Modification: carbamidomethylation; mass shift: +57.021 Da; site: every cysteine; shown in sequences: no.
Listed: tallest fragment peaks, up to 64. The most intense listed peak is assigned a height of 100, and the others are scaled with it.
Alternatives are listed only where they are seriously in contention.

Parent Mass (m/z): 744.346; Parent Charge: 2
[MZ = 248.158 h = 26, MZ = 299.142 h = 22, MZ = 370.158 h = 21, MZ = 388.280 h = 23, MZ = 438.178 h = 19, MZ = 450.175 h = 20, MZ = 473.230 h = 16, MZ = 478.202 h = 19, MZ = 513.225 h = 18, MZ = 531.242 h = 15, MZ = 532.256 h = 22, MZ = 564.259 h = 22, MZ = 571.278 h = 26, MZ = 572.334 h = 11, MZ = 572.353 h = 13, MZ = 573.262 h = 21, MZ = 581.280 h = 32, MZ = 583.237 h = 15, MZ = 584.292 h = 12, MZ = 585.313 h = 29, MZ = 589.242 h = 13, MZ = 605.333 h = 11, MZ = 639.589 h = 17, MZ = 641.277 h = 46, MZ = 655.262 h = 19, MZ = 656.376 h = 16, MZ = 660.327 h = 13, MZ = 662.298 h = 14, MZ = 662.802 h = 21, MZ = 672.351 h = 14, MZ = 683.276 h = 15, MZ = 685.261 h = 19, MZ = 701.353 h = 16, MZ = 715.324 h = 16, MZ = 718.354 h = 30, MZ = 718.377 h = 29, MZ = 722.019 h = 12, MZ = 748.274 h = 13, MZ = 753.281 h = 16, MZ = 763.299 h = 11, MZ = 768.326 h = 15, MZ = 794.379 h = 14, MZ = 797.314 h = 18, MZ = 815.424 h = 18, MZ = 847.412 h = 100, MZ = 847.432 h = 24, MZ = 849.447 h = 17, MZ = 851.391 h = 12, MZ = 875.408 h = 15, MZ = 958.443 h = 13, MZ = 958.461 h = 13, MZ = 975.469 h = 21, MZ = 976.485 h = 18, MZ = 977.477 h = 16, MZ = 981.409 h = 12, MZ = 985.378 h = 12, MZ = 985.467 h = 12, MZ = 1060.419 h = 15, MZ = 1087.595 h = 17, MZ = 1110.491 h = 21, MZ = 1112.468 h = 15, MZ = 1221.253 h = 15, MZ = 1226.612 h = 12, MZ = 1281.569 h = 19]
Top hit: YYWQENNLETK
Est. probability: 99%
Close rivals: none found
Modified residues: none; Theoretical neutral mass: 1486.6729 Da; Bond coverage: 6 of 10; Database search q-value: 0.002
Fragment matches: 248.158 [y2] | 718.377 [y6] | 847.412 [y7] | 975.469 [y8] | 581.280 [y9²⁺] | 662.802 [y10²⁺] | 641.277 [b4] | 701.353 [y6-NH3] | 958.443 [y8-NH3] | 753.281 [b5-NH3] | 299.142 [a2]

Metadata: The sample comes from Mus musculus. Recorded for this sample: method: nanoLC-MS/MS, timsTOF Pro. Cleaved with trypsin.